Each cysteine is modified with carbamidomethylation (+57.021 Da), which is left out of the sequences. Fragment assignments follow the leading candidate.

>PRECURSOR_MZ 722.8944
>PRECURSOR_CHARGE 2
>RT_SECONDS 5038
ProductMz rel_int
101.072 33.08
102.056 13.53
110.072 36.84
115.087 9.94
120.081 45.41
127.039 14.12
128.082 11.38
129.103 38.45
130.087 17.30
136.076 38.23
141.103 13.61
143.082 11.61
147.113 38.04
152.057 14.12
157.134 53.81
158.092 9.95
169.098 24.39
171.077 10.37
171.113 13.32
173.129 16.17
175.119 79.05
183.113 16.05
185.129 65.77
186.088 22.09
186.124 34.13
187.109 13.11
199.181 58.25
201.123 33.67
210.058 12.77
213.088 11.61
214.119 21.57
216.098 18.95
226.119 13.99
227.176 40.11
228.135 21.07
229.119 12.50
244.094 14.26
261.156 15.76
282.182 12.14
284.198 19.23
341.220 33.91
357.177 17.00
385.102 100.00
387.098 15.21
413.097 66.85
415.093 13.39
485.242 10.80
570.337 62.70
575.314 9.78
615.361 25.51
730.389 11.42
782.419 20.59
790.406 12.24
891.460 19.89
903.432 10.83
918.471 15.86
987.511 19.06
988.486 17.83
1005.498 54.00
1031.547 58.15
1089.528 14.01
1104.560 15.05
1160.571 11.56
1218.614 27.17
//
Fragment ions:
- y1, 175.119
- a2, 199.181
- y9, 1005.498
- b2, 227.176
- b3, 341.220
- y11, 1218.614
- y8, 891.460
- y10, 1104.560
- imm. E, 102.056
- y7, 790.406
- y1-NH3, 158.092
- y5, 575.314
What it could be:
  LLNVNTNTSEALR	99%
Mods: none
Explained intensity: 22%
Bonds covered: 7 of 12
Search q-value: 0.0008
Precursor neutral mass: 1443.774 Da

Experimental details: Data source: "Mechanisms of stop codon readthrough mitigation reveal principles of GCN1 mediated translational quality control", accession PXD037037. The study covers Caenorhabditis elegans and Homo sapiens. Protease: trypsin. Instrument and fragmentation method: Q Exactive HF, HCD.